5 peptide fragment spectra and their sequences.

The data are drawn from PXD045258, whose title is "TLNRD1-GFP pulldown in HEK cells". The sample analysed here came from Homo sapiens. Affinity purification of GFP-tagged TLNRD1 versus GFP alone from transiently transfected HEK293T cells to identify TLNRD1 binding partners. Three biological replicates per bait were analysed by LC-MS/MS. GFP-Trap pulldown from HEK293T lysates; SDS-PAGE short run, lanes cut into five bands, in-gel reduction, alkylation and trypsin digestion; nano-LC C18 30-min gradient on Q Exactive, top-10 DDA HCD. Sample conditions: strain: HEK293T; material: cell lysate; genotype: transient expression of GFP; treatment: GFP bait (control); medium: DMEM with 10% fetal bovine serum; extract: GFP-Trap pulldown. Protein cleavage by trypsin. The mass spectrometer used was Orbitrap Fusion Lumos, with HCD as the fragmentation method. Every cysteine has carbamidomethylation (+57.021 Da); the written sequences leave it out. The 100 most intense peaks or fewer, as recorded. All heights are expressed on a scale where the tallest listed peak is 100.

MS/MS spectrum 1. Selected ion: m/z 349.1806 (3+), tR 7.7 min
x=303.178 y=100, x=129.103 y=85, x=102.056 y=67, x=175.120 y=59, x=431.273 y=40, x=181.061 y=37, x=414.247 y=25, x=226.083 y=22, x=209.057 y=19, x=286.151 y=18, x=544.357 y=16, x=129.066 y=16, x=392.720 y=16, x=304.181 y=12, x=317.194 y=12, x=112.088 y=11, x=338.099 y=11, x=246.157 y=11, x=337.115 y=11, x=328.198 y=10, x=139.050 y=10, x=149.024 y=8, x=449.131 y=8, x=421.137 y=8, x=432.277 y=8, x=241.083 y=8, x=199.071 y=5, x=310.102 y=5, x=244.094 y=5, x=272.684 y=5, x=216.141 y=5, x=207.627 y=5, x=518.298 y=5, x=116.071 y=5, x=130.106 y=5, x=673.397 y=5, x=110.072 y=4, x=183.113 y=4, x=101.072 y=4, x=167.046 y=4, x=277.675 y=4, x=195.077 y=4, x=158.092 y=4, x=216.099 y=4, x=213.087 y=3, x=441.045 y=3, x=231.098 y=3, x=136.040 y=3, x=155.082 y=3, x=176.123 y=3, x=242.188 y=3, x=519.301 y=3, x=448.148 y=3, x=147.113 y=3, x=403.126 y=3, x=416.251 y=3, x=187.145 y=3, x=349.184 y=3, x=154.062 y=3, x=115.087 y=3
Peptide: ENEELKQR 0.99
Assigned peaks: y1 +R 175.120; y2 +Q 303.178; y3 +K 431.273; y3^2+ 216.141; y4 +L 544.357; y4^2+ 272.684; y5 +E 673.397; b2 +EN 244.094; y1-NH3 158.092; y2-NH3 286.151; y3-NH3 414.247; y3-NH3^2+ 207.627; y5-H2O^2+ 328.198; y6-H2O^2+ 392.720; b2-H2O 226.083; a1 102.056; a2 216.099; parent^3+ 349.184; int(LK) 242.188; imm Q 101.072; imm R-NH3 112.088; y1 isotope 176.123; y2 isotope 304.181; y3 isotope 432.277

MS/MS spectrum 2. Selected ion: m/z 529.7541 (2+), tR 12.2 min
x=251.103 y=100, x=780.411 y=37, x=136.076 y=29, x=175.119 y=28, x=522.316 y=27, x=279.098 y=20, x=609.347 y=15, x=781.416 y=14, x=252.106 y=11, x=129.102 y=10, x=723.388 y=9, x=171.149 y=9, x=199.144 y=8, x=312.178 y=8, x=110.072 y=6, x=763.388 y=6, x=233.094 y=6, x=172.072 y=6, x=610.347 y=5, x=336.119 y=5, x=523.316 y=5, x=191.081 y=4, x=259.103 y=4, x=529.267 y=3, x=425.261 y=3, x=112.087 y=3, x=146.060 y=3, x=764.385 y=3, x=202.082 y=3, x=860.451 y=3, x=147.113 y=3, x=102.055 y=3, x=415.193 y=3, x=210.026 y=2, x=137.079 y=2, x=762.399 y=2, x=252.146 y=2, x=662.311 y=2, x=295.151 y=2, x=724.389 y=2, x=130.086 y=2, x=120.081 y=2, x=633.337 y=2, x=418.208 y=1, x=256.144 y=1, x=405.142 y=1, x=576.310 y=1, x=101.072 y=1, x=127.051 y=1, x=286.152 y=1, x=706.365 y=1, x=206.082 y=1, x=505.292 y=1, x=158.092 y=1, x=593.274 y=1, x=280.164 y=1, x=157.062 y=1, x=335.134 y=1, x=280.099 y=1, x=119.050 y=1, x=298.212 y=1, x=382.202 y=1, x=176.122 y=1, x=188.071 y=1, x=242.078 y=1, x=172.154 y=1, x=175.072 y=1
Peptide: DYGNSPLHR 0.99
Assigned peaks: y1 +R 175.119; y2 +H 312.178; y3 +L 425.261; y4 +P 522.316; y5 +S 609.347; y6 +N 723.388; y7 +G 780.411; b2 +DY 279.098; b3 +G 336.119; y1-NH3 158.092; y2-NH3 295.151; y4-NH3 505.292; y6-NH3 706.365; y7-H2O 762.399; y7-NH3 763.388; a2 251.103; int(GN) 172.072; int(NS) 202.082; int(GNS) 259.103; int(YGN) 335.134; imm H 110.072; imm R-NH3 112.087; imm Y 136.076; imm Y isotope 137.079; y1 isotope 176.122; a2 isotope 252.106; b2 isotope 280.099; y4 isotope 523.316; y5 isotope 610.347; y6 isotope 724.389; y7-NH3 isotope 764.385; y7 isotope 781.416

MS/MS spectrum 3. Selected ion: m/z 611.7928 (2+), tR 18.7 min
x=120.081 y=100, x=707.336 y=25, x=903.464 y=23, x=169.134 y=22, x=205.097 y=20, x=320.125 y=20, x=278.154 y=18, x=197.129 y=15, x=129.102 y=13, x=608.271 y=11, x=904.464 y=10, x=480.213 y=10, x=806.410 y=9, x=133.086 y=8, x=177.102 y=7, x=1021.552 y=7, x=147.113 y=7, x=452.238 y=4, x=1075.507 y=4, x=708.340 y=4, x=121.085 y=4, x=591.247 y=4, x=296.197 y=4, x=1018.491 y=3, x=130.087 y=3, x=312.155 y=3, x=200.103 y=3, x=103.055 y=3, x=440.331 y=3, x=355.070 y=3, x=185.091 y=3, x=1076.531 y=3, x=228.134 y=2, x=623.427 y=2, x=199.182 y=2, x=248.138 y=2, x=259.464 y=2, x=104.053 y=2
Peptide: FGDPVVQSDMK 0.99
Assigned peaks: y1 +K 147.113; y2 +M 278.154; y4 +SD 480.213; y5 +Q 608.271; y6 +V 707.336; y7 +V 806.410; y8 +P 903.464; y8^2+ 452.238; y9 +D 1018.491; y10 +G 1075.507; b2 +FG 205.097; b3 +D 320.125; y1-H2O 129.102; y1-NH3 130.087; y5-NH3 591.247; a2 177.102; int(PV-CO) 169.134; int(PV) 197.129; int(VQ) 228.134; int(PVV) 296.197; int(DPV) 312.155; imm M 104.053; imm F 120.081; imm F isotope 121.085; y6 isotope 708.340; y8 isotope 904.464

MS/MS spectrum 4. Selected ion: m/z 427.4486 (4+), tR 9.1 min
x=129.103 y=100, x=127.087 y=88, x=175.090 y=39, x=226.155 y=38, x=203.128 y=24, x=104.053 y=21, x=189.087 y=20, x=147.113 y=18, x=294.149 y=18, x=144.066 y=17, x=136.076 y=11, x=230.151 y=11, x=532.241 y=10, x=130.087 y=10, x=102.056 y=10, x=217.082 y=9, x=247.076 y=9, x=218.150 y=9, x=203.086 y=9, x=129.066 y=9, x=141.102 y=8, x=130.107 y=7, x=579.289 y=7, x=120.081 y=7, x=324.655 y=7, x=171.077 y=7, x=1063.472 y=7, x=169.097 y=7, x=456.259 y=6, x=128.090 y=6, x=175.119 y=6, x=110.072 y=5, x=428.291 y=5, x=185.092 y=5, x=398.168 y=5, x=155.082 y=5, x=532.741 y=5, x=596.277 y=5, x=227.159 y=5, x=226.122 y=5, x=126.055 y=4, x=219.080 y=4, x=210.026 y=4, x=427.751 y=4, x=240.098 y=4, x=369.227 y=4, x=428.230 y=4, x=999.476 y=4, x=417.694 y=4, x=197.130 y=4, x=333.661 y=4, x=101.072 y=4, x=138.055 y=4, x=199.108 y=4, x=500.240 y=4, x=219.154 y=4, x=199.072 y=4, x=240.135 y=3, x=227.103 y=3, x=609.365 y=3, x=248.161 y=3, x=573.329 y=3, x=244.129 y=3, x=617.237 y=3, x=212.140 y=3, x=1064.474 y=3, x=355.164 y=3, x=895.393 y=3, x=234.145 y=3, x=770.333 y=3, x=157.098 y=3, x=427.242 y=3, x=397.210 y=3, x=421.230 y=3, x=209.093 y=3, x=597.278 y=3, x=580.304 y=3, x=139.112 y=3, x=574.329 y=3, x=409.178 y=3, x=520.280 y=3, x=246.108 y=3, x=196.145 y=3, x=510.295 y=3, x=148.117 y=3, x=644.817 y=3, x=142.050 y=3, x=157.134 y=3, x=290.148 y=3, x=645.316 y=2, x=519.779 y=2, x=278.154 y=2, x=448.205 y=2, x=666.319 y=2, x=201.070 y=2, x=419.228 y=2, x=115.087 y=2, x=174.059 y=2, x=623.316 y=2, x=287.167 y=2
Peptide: AMDTPKPAGGDEKDM[Oxidation]K 0.99
Assigned peaks: y1 +K 147.113; y2 +M[Oxidation] 294.149; y3 +D 409.178; y5 +EK 666.319; y5^2+ 333.661; y8 +GGD 895.393; y10 +PA 1063.472; y10^2+ 532.241; y10^3+ 355.164; y12^2+ +PK 644.817; b2 +AM 203.086; y1-H2O 129.103; y1-NH3 130.087; y2-CH4SO 230.151; y5-H2O^2+ 324.655; y10-CH4SO 999.476; y10-CH4SO^2+ 500.240; a2 175.090; int(PAGGD) 398.168; imm E 102.056; imm M 104.053; y1-H2O isotope 130.107; y1 isotope 148.117; y10^2+ isotope 532.741; y12^2+ isotope 645.316; y10 isotope 1064.474

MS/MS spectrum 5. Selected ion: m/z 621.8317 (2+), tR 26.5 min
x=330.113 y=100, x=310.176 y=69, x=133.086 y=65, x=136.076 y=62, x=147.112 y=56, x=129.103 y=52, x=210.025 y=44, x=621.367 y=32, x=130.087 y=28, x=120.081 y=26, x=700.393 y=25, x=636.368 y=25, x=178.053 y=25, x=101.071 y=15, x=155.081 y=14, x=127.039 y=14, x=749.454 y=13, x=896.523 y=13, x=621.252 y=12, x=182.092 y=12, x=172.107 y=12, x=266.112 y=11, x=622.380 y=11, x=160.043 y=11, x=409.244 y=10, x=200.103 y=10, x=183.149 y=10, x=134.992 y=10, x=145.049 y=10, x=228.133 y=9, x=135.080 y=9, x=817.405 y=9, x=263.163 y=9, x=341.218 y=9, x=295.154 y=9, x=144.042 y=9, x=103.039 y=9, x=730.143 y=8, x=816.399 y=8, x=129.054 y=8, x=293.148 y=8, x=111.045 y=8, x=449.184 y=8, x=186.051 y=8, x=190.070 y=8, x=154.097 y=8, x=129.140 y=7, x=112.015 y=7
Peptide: QAM[Oxidation]FLNLVYK 0.99
Assigned peaks: y1 +K 147.112; y2 +Y 310.176; y3 +V 409.244; y5 +NL 636.368; y6 +L 749.454; y7 +F 896.523; b2 +QA 200.103; y1-H2O 129.103; y1-NH3 130.087; y2-NH3 293.148; b2-H2O 182.092; b3-NH3 330.113; b7-H2O 816.399; a1 101.071; a2 172.107; int(LN) 228.133; int(LNL) 341.218; imm F 120.081; imm Y 136.076